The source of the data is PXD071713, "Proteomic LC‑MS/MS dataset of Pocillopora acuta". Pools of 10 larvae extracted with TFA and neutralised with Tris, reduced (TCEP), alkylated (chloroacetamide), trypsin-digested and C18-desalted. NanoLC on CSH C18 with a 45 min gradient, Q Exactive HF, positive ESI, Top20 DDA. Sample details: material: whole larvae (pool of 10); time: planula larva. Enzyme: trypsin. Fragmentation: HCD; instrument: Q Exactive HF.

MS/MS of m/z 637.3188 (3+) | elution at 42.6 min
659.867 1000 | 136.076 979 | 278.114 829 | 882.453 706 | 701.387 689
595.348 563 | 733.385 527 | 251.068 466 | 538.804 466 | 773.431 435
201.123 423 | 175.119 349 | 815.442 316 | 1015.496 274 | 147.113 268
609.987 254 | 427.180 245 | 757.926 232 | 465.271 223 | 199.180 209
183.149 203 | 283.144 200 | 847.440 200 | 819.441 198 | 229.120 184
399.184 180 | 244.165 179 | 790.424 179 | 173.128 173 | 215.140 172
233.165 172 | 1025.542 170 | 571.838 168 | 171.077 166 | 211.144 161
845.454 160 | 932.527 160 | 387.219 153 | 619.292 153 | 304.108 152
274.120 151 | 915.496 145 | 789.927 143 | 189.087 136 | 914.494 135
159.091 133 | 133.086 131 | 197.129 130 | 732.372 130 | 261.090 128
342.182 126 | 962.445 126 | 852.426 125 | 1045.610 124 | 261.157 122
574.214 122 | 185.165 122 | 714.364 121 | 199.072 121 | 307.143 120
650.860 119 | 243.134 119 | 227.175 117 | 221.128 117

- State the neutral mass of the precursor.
  1908.935 Da, calculated as (m/z − 1.00728) × 3.

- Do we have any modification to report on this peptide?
  Yes, it bears oxidation on M5.

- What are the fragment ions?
  659.867 is y11 2+, 701.387 is y12-CH4SO 2+, 595.348 is y10 2+, 733.385 is y12 2+, 538.804 is y9 2+, 773.431 is y7, 175.119 is y1, 815.442 is y14-CH4SO 2+, 427.180 is b4-H2O, 757.926 is y13-CH4SO 2+, 465.271 is y8 2+, 847.440 is y14 2+, 790.424 is y13 2+ isotope, 387.219 is y7 2+, 789.927 is y13 2+, 189.087 is a2, 574.214 is b5-H2O, 199.072 is b2-H2O, 650.860 is y11-H2O 2+

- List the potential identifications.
  ESDLM[Oxidation]ELFRPFGPISR (confident)
Apparently also in the isolation window: MPLLEIITTDK [z=2] - 147.113 is y1, 342.182 is b3, 819.441 is y7, 932.527 is y8, 1045.610 is y9